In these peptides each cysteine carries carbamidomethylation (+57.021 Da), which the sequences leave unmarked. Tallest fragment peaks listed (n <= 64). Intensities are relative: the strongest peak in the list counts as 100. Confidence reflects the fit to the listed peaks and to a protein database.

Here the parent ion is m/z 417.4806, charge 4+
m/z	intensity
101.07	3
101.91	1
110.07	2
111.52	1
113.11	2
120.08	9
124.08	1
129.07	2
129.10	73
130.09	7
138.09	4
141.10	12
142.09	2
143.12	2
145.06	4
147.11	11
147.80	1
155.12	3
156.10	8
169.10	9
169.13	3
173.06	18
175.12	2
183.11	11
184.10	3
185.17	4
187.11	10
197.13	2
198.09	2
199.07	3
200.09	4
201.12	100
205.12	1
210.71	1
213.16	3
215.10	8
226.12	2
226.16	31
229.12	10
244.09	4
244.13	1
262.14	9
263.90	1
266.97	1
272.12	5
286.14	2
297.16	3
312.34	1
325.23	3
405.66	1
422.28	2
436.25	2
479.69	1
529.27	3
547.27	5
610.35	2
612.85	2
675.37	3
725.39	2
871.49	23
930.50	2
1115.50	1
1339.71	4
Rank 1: DLVDGAPKPVKEGVDK
Chance of being right: 0.99
Alternative assignments: -
Elemental formula: C73H123N19O25
Monoisotopic mass: 1665.8938 Da
Mass error: -0.3 ppm
Share of listed intensity explained: 58%
Protein: Large ribosomal subunit protein bL12 (rplL, Q0K605)
Taxon: Cupriavidus necator
Neutral mass: 1665.893 Da
Explained peaks: y1 (147.11), y2 (262.14), y5 (547.27), y6 (675.37), y8 (871.49), y8²⁺ (436.25), y12²⁺ (612.85), b2 (229.12), y1-H2O (129.10), y1-NH3 (130.09), y2-H2O (244.13), y5-H2O (529.27), a2 (201.12), internal GAP (226.12), internal DGA (244.09), internal VDG (272.12), internal EGV (286.14), internal KPV (325.23), internal PKPV (422.28), internal PVKEGV (610.35)

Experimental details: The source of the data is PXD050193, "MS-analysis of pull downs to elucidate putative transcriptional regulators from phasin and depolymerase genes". This one is from Cupriavidus necator H16. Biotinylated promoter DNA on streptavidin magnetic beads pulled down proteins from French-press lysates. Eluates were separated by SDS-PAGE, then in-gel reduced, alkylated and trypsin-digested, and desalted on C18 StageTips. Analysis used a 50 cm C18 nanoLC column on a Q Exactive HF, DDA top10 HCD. Sample details: strain: Re2058/pCB113 (derived from H16); material: promoter pull-down eluate from crude protein extract; medium: mineral salts medium with canola oil and urea; treatment: promoter DNA pull-down. Protein cleavage by trypsin. Data were collected on Q Exactive HF. Note that fragments of known charge are reported as if singly charged.